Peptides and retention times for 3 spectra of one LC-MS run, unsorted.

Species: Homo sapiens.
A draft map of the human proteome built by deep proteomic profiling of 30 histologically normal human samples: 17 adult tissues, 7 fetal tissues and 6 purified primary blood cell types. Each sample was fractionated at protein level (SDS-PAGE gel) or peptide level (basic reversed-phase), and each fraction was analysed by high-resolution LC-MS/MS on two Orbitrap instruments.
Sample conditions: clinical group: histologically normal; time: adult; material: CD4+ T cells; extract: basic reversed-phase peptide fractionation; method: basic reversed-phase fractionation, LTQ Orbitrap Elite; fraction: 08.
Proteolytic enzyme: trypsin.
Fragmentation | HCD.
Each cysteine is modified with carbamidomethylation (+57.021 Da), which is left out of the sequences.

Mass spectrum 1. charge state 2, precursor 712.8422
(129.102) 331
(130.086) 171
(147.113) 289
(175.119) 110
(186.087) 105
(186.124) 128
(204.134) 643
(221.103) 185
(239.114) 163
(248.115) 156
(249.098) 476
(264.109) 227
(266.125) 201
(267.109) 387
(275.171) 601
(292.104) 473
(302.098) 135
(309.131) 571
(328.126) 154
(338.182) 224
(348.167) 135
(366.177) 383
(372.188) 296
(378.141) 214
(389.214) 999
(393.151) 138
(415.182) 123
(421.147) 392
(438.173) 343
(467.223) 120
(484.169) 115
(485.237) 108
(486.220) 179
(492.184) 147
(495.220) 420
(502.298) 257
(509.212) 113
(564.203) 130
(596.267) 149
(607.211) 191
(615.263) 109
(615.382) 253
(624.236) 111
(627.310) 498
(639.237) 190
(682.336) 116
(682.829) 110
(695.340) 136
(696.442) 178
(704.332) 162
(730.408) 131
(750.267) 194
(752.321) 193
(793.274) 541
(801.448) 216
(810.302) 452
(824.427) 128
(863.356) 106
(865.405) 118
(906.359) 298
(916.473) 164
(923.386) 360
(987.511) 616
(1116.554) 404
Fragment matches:
* 129.10 = y1-H2O
* 130.09 = y1-NH3
* 147.11 = y1
* 186.09 = int NA
* 186.12 = y2-H2O
* 204.13 = y2
* 239.11 = int HE-CO
* 249.10 = int HE-H2O
* 267.11 = int HE
* 275.17 = y3
* 292.10 = b2-NH3
* 302.10 = int DAD
* 309.13 = b2
* 372.19 = y4-NH3
* 389.21 = y4
* 415.18 = int DADL
* 421.15 = b3-NH3
* 438.17 = b3
* 492.18 = b4-NH3
* 502.30 = y5
* 509.21 = b4
* 607.21 = b5-NH3
* 615.38 = y6
* 624.24 = b5
* 627.31 = y12 2+
* 704.33 = prec-NH3 2+
* 730.41 = y7
* 793.27 = b7-NH3
* 801.45 = y8
* 810.30 = b7
* 906.36 = b8-NH3
* 916.47 = y9
* 923.39 = b8
* 987.51 = y10
* 1116.55 = y11
Call: (+43.01)-QHEADADLINAGK, probability 0.99
Recorded at 33.1 min

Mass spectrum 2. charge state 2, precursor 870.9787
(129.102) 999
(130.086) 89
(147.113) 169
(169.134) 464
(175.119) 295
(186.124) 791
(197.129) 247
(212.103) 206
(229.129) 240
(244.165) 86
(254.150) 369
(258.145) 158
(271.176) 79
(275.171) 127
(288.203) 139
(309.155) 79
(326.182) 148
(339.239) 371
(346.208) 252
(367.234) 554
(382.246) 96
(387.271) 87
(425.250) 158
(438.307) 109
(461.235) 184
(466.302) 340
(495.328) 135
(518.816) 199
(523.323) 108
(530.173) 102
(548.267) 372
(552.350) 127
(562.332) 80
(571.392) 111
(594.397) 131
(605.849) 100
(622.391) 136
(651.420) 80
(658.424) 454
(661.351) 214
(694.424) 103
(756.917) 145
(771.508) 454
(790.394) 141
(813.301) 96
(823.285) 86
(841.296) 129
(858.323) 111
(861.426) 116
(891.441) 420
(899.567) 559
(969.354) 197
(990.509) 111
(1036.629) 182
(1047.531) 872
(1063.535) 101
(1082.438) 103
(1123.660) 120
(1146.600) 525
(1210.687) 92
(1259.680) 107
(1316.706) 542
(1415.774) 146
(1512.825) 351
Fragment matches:
* 129.10 = y1-H2O
* 130.09 = y1-NH3
* 147.11 = y1
* 212.10 = b2-NH3
* 229.13 = b2
* 254.15 = int PVG
* 258.15 = y2-NH3
* 275.17 = y2
* 309.16 = b3-NH3
* 326.18 = b3
* 346.21 = y3
* 367.23 = int PVGL
* 382.25 = int KPVG
* 425.25 = b4
* 461.24 = y4
* 466.30 = int PVGLV
* 523.32 = int PVGLVG
* 548.27 = y5
* 661.35 = y6
* 694.42 = b7
* 756.92 = y15 2+
* 790.39 = y7
* 891.44 = y8
* 990.51 = y9
* 1047.53 = y10
* 1146.60 = y11
* 1259.68 = y12
* 1316.71 = y13
* 1415.77 = y14
* 1512.83 = y15
Call: (+43.01)-GKPVGLVGVTELSDAQK, probability 0.99
Recorded at 53.4 min

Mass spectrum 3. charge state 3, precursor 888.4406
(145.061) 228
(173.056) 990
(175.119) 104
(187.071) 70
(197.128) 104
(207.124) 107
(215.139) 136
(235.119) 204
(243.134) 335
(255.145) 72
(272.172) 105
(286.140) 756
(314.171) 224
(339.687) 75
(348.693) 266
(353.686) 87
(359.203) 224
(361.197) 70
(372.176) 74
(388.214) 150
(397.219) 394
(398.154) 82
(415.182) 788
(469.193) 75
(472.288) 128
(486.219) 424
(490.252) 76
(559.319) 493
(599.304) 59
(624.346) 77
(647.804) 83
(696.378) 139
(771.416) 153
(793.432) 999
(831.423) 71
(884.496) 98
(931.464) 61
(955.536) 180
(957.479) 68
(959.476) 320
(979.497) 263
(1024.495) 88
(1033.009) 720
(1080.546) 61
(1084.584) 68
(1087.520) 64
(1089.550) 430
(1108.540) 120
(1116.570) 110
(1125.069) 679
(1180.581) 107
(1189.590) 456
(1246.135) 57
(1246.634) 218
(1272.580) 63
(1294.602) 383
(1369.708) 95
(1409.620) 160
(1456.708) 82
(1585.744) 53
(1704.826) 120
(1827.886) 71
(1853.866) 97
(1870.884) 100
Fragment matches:
* 145.06 = a1
* 173.06 = b1
* 175.12 = y1
* 187.07 = int GE
* 197.13 = int PV
* 207.12 = int PH-CO
* 215.14 = int LE-CO
* 235.12 = int PH
* 243.13 = int LE
* 255.15 = y2-NH3
* 272.17 = y2
* 286.14 = b2
* 314.17 = int LEA
* 339.69 = y6-H2O 2+
* 348.69 = y6 2+
* 359.20 = y3
* 361.20 = int FGR
* 388.21 = y7-H2O 2+
* 397.22 = y7 2+
* 415.18 = b3
* 472.29 = y4
* 486.22 = b4
* 490.25 = y9 2+
* 559.32 = y5
* 599.30 = b5
* 647.80 = y12 2+
* 696.38 = y6
* 793.43 = y7
* 979.50 = y9
* 1024.50 = y19-NH3 2+
* 1033.01 = y19 2+
* 1080.55 = y20-H2O 2+
* 1087.52 = b20-H2O 2+
* 1089.55 = y20 2+
* 1108.54 = y10
* 1125.07 = y21 2+
* 1180.58 = y22-H2O 2+
* 1189.59 = y22 2+
* 1246.14 = y23 2+
* 1294.60 = y12
* 1369.71 = b12
* 1409.62 = y13
* 1704.83 = y16
* 1853.87 = b17-NH3
* 1870.88 = b17
Call: (+43.01)-ELEAIFGRPVVDGEEGEPHSISPR, probability 0.99
Recorded at 64.4 min